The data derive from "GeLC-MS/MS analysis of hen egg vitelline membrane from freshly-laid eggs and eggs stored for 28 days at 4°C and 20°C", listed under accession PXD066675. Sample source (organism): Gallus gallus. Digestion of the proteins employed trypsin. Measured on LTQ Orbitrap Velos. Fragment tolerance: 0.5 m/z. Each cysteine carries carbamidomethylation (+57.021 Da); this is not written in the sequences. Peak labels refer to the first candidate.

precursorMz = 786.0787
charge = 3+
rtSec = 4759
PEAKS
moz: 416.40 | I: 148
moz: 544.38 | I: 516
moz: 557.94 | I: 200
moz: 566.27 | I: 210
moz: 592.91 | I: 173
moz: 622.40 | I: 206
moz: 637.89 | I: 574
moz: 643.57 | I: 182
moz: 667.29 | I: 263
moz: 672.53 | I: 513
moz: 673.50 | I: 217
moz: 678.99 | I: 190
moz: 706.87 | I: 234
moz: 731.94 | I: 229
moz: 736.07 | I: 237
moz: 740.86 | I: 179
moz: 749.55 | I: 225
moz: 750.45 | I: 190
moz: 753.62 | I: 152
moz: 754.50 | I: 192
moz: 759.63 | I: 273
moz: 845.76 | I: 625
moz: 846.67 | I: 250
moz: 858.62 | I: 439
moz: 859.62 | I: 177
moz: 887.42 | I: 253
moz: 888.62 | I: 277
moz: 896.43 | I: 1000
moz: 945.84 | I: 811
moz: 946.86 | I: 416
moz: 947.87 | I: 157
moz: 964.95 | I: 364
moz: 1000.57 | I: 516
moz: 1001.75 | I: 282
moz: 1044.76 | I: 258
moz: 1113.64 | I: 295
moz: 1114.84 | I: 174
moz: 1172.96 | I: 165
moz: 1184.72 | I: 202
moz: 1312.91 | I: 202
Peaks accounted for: {"y16++": 896.43, "y8": 945.84, "y15++": 845.76, "y4": 544.38, "b9": 1000.57, "y5": 672.53, "y7": 858.62, "y8 isotope": 946.86, "y17++": 964.95, "b10": 1113.64, "b9 isotope": 1001.75, "b6": 667.29, "y9": 1044.76, "b8": 887.42, "y5 isotope": 673.50, "b5": 566.27, "y11++": 622.40, "b11": 1184.72, "y6-NH3": 754.50, "y12++": 678.99, "y17+++": 643.57, "y7 isotope": 859.62, "b10 isotope": 1114.84, "b11++": 592.91, "y6-H2O": 753.62, "y3": 416.40}
Peptide: (pyro)-QSTEHTGYLLAQVSSVKQQIR
Probability: 0.99
Modified residues: cyclisation to pyroglutamate on the N-terminus
Chemical formula: C102H166N30O34
Calculated monoisotopic mass: 2355.2183 Da
Intensity explained: 72%
Bond coverage: 13 of 20
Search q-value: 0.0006
Measured neutral mass: 2355.214 Da